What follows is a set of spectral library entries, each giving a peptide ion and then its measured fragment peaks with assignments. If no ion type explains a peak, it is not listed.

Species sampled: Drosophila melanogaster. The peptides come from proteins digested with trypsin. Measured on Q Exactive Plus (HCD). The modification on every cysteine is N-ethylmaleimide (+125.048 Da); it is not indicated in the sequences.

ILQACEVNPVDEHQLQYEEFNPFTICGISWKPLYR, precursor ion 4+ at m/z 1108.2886
313.187 16 internal LQA
328.165 16 internal PFT-H2O
346.176 9 internal PFT
355.234 63 b3
358.107 21 internal CE
411.133 17 internal ACE-H2O
426.271 18 b4
429.144 13 internal ACE
457.175 11 internal CEV
548.319 71 y4
571.220 8 internal CEVN
674.345 11 y10++
676.414 21 y5
783.369 10 b6
862.494 17 y6
903.475 50 y14++
949.526 40 y7
960.497 19 y15++
1034.029 13 y16++
1098.552 13 y17++
1119.631 25 y9
1145.556 41 y27+++
1145.890 100 y27+++ M+1
1163.075 11 y18++
1183.570 36 y28+++
1216.592 16 y29+++
1244.605 17 y19++
1245.105 30 y19++ M+1
1308.631 16 y20++
1335.627 33 y31+++
1347.690 52 y10
1359.307 34 y32+++
1365.179 16 y21++
1429.199 8 y22++
1460.779 24 y11
1561.820 25 y12
1708.882 8 y13
1717.832 15 y27++
1805.943 35 y14
Certainty: 0.99